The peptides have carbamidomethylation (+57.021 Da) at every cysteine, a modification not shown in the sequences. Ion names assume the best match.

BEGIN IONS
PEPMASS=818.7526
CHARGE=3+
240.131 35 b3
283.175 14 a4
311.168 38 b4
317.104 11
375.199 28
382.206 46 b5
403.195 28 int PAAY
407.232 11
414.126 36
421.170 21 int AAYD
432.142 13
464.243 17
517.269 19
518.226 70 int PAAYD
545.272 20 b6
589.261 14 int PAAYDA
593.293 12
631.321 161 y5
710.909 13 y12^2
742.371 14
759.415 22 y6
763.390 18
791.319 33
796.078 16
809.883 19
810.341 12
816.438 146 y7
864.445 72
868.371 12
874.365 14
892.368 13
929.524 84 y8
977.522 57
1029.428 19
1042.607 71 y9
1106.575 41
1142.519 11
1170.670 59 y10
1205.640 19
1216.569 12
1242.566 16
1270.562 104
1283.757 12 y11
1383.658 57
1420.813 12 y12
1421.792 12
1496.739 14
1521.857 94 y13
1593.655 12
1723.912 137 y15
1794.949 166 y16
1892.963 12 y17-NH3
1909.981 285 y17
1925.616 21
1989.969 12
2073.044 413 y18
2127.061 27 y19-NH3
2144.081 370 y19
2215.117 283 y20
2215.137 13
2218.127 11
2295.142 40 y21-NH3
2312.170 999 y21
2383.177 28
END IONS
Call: AAPAAYDASDTHLQILGKPVMER
Estimated confidence: almost certain, 99%
Runners-up: n/a
Modifications: none; Elemental formula: C107H172N30O34S; Precursor error: -0.5 ppm; Intensity explained: 82%; Bonds covered: 16 of 22; Protein match: Guanidinoacetate N-methyltransferase (Gamt, O35969); Position in protein: 22-44; Measured neutral mass: 2453.236 Da

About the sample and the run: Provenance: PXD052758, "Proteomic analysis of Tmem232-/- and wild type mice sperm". This one is from Mus musculus. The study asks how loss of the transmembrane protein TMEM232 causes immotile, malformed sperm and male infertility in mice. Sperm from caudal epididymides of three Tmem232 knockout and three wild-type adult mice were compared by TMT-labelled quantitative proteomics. Protease: trypsin. Measured on timsTOF Pro. Peaks come from MaxQuant's processed lists, in which most multiply charged fragments are given as 1+.